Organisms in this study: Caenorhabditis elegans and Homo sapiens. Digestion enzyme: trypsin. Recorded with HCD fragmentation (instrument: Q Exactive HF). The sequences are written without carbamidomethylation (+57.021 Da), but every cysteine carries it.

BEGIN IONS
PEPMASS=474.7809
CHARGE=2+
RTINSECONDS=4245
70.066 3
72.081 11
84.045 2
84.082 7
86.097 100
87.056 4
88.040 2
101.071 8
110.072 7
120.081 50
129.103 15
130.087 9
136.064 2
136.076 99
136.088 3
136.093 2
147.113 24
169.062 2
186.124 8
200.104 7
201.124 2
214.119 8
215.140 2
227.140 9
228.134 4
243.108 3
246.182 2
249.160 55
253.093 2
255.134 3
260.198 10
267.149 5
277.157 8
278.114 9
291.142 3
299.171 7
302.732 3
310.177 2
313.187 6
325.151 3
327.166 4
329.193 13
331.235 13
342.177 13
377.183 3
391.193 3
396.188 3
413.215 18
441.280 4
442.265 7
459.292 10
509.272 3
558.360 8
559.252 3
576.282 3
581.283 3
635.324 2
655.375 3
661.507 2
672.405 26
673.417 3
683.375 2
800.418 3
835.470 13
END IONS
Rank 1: LYNVQALK
Conf.: confident
Modifications: none; Error: +3.4 ppm; Intensity explained: 77%; Cleavages seen: 7 of 7; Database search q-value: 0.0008; From protein: Large ribosomal subunit protein uL23A (rpl-23A.1, P48162); Organism: Caenorhabditis elegans; Measured neutral mass: 947.547 Da
Matched peaks: 86.10 -> L/I immonium | 136.08 -> Y immonium | 249.16 -> a(2) | 672.41 -> y(6) | 147.11 -> y(1) | 413.22 -> internal NVQA | 129.10 -> y(1)-H2O | 331.24 -> y(3) | 342.18 -> internal NVQ | 835.47 -> y(7) | 72.08 -> V immonium | 459.29 -> y(4) | 260.20 -> y(2) | 130.09 -> y(1)-NH3 | 278.11 -> internal YN | 186.12 -> internal NV-CO | 558.36 -> y(5) | 101.07 -> Q immonium | 214.12 -> internal NV | 277.16 -> b(2) | 84.08 -> K-NH3 immonium | 299.17 -> internal VQA | 442.27 -> y(4)-NH3 | 200.10 -> internal QA | 313.19 -> internal QAL | 228.13 -> internal VQ | 441.28 -> y(4)-H2O | 87.06 -> N immonium | 391.19 -> b(3) | 377.18 -> internal YNV | 655.38 -> y(6)-NH3 | 84.05 -> Q-NH3 immonium